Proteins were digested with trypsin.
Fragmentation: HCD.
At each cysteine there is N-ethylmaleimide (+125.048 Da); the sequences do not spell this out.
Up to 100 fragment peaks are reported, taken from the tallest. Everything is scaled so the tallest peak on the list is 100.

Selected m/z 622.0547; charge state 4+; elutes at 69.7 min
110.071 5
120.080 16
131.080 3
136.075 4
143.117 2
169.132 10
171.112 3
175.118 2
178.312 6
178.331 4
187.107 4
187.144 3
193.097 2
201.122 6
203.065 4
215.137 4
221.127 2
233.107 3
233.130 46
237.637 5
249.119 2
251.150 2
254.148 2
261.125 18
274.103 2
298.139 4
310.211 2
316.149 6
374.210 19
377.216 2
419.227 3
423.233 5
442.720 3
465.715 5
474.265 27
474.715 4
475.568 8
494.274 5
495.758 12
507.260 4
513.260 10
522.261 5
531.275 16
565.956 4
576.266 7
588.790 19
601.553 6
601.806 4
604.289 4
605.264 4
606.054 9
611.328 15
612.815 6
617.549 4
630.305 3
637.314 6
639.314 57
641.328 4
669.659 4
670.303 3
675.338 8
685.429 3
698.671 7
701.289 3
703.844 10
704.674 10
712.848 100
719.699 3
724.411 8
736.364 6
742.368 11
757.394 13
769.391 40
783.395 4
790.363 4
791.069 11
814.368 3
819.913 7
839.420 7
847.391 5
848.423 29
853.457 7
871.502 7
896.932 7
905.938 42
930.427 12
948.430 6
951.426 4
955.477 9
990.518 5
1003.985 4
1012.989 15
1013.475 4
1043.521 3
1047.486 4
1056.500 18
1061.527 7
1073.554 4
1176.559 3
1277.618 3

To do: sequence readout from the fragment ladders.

The precursor m/z of 622.0547 at charge 4+ translates to a neutral mass of 2484.190 Da.

y ladder, read from the C-terminal end, beginning with water plus a proton (19.018):
y1 175.118: +156.100 = R
y3 377.216: +202.098 = perhaps T + T
y4 474.265: +97.049 = P
y5 611.328: +137.063 = H
y6 724.411: +113.083 = L/I
y7 853.457: +129.046 = E
y8 990.518: +137.061 = H
y ion 1277.618: +287.100 = a stretch that the mass alone does not identify
Interval from the last y ion to the full peptide (MH+): 1207.58 = a stretch that the mass alone does not identify

b-ion ladder, read starting at the N-terminus, from a single proton (1.007):
b2 261.125: +260.118 = possibly L/I + M(+15.99), or P + Y
b3 374.210: +113.085 = L/I
b5 576.266: +202.056 = possibly D + S
b6 675.338: +99.072 = V
b7 790.363: +115.025 = D
b8 847.391: +57.028 = G
b9 948.430: +101.039 = T
b10 1061.527: +113.097 = L/I

The complement of y 1277.618 lies 147.06 from b 1061.527: F

Combined: <260.118>L<202.056>VDGTLF<287.100>HELHP<202.098>R. These steps give only the mass of each gap. Read L as L or I.

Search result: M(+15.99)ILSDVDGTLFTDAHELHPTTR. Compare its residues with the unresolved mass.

Gap 260.118 -> M(+15.99)I (260.119)
Gap 202.056 -> SD (202.059)
Gap 287.100 -> TDA (287.112)
Gap 202.098 -> TT (202.095)
Total: 2484.195 Da calculated, 2484.190 Da from the precursor.

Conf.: confident
Annotation: imm(H) 110.071, imm(F) 120.080, y1 175.118, int. TL-28 187.144, int. LS 201.122, int. SD 203.065, int. TL 215.137, a2 233.130, y4(2+) 237.637, int. LH 251.150, b2 261.125, int. DGT 274.103, int. LSD-18 298.139, b3-64 310.211, int. LSD 316.149, b3 374.210, y3 377.216, int. GTLF 419.227, y4 474.265, y12(3+) 475.568, y8(2+) 495.758, y13(3+) 513.260, y9(2+) 531.275, y15(3+) 565.956, b5 576.266, y10(2+) 588.790, y16(3+) 604.289, prec-64(4+) 606.054, y5 611.328, prec-18(4+) 617.549, y11-18(2+) 630.305, y17(3+) 637.314, y11(2+) 639.314, b6 675.338, y12-18(2+) 703.844, y19(3+) 704.674, y12(2+) 712.848, y6 724.411, y20(3+) 742.368, y13(2+) 769.391, b7 790.363, y14(2+) 819.913, y15-18(2+) 839.420, b8 847.391, y15(2+) 848.423, y7 853.457, y16-18(2+) 896.932, y16(2+) 905.938, b9-18 930.427, b9 948.430, y17(2+) 955.477, y8 990.518, y18-18(2+) 1003.985, y18(2+) 1012.989, b10-18 1043.521, y19-18(2+) 1047.486, y19(2+) 1056.500, b10 1061.527, y10 1176.559, y11 1277.618